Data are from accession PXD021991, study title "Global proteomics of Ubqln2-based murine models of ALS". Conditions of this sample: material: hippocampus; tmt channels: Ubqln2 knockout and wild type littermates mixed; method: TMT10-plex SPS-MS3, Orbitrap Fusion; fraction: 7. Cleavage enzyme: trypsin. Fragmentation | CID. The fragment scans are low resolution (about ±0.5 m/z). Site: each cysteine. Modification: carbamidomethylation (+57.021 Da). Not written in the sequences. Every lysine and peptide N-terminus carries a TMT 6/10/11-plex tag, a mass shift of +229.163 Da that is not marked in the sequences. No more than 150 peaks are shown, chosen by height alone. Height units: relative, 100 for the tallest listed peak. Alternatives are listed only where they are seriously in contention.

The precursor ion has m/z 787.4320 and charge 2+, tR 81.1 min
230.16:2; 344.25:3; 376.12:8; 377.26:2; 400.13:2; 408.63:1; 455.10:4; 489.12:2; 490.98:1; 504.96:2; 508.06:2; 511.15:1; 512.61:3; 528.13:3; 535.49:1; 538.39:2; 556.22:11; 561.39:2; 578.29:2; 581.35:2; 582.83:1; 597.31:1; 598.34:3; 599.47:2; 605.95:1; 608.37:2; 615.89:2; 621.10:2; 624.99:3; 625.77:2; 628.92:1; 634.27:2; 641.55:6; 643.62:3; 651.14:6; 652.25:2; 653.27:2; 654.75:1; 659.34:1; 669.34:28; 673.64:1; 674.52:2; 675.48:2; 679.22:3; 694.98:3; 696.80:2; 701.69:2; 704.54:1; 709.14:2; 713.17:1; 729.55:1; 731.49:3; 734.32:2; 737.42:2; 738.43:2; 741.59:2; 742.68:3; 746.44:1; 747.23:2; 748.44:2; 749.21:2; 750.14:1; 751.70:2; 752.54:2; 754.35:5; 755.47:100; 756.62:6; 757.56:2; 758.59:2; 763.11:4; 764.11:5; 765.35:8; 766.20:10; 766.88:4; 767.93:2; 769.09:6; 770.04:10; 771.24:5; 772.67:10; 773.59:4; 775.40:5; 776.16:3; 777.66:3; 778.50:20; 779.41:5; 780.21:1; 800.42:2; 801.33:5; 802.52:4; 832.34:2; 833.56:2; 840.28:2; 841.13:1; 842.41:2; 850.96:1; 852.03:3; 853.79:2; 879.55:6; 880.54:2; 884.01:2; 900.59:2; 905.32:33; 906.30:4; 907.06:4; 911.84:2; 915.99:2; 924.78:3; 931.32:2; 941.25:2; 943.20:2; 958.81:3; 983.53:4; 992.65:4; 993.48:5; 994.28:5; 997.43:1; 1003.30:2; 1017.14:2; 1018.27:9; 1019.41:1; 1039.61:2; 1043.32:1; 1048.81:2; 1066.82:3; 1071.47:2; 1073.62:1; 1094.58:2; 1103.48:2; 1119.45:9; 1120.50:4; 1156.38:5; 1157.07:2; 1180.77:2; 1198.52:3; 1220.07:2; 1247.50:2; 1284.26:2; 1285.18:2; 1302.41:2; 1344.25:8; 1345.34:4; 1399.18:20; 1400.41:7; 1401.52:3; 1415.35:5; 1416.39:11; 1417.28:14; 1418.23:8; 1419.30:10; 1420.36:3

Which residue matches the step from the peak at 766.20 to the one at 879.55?
Delta = 113.35; match: leucine or isoleucine (L/I) (residue mass 113.08).

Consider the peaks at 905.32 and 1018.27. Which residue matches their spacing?
Observed 112.95, residue mass 113.08, matched to leucine or isoleucine (L/I).

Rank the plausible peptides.
* PQTLPLNYQDR - very high

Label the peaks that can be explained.
400.13 y3-H2O | 455.10 b2 | 528.13 a3 | 556.22 b3 | 669.34 b4 | 766.20 b5 | 778.50 parent-H2O^2 | 879.55 b6 | 880.54 b6 M+1 | 905.32 y7 | 906.30 y7 M+1 | 993.48 b7 | 1018.27 y8 | 1019.41 y8 M+1 | 1119.45 y9 | 1120.50 y9 M+1 | 1247.50 y10

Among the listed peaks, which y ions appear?
y7, y8, y9 and y10.

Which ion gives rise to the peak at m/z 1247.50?
m/z 1247.50 = y10; the last 10 residues (QTLPLNYQDR), charge 1+.